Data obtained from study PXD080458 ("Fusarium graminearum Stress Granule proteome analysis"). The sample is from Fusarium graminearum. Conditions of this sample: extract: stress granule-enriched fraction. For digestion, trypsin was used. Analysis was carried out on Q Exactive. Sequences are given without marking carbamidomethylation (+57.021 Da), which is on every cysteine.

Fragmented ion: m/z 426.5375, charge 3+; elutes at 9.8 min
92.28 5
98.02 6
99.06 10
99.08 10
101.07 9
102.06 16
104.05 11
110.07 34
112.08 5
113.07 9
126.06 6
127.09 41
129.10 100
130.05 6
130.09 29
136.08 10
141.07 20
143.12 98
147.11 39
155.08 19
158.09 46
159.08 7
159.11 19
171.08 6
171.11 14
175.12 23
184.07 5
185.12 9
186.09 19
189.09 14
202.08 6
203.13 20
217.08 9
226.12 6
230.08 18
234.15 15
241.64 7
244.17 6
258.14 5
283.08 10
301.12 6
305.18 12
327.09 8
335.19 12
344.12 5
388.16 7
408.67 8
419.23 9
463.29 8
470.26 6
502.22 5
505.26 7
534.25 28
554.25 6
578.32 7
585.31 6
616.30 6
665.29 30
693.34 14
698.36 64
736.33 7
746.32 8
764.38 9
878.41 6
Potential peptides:
* GLNDNADDKSTK - very high
Modified residues: none; Formula: C50H84N16O23; Theoretical neutral mass: 1276.5895 Da; Matched intensity: 34%; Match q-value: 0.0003; Source protein: Uncharacterized protein (FUG_LOCUS289719, A0A2H3GEV5); Protein positions: 245-256; Residues the ladder does not order: G1-L2, N3-D4, S10-T11
Labelled peaks: 147.11 (y1), 335.19 (y3), 463.29 (y4), 578.32 (y5), 693.34 (y6), 764.38 (y7), 878.41 (y8), 554.25 (y10++), 171.11 (b2), 129.10 (y1-H2O), 130.09 (y1-NH3), 143.12 (a2), 301.12 (internal DNA), 344.12 (internal NDN)